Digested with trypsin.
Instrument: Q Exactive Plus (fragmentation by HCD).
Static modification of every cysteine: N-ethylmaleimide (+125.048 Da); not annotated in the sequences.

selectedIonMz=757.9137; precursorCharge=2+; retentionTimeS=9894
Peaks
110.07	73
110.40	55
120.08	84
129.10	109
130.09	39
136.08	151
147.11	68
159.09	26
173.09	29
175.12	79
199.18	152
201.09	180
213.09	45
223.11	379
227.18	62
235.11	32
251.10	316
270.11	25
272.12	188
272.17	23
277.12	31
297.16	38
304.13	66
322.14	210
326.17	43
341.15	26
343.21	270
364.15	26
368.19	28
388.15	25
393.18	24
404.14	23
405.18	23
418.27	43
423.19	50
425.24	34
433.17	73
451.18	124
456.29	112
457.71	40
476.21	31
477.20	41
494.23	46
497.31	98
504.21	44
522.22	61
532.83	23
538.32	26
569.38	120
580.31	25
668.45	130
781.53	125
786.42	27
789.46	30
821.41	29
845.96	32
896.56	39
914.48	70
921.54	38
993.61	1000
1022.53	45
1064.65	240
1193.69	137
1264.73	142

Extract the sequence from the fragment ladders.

For the precursor at m/z 757.9137 in charge state 2+, the neutral mass is 1513.813 Da.

Here is the y series, read from the C-terminus and starting from water plus a proton (19.018):
y1 175.12: +156.10 = R
y3 343.21: +168.09 = perhaps A + P (order unknown)
y4 456.29: +113.08 = L/I
y5 569.38: +113.09 = L/I
y6 668.45: +99.07 = V
y7 781.53: +113.08 = L/I
y8 896.56: +115.03 = D
y9 993.61: +97.05 = P
y10 1064.65: +71.04 = A
y11 1193.69: +129.04 = E
y12 1264.73: +71.04 = A
End of the y ladder to MH+: 250.09 = perhaps S + Y (order unknown)

In the b series, reading runs from the N-terminus and begins at a proton (1.007):
b2 251.10: +250.09 = perhaps S + Y (order unknown)
b3 322.14: +71.04 = A
b4 451.18: +129.04 = E
b5 522.22: +71.04 = A

The steps fix <gap 250.09>AEAPDLVLL<gap 168.09>R, where a mass stands for residues that they leave open. I and L are not distinguished.

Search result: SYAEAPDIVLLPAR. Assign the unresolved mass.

SY weighs 250.095, for the gap of 250.09.
PA weighs 168.090, for the gap of 168.09.
Its calculated mass is 1513.814 Da, and the precursor gives 1513.813.

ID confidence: 99%
Identified fragments: [(136.08, "imm(Y)"), (173.09, "internal AE-28"), (175.12, "y1"), (199.18, "internal LL-28"), (201.09, "internal AE"), (213.09, "internal PD"), (223.11, "a2"), (227.18, "internal LL"), (235.11, "internal YA"), (251.10, "b2"), (272.12, "internal AEA"), (304.13, "b3-18"), (322.14, "b3"), (326.17, "internal PDI"), (343.21, "y3"), (364.15, "internal YAE"), (423.19, "a4"), (425.24, "internal PDIV"), (433.17, "b4-18"), (451.18, "b4"), (456.29, "y4"), (494.23, "a5"), (497.31, "y9(2+)"), (504.21, "b5-18"), (522.22, "b5"), (532.83, "y10(2+)"), (538.32, "internal PDIVL"), (569.38, "y5"), (668.45, "y6"), (781.53, "y7"), (896.56, "y8"), (993.61, "y9"), (1064.65, "y10"), (1193.69, "y11"), (1264.73, "y12")]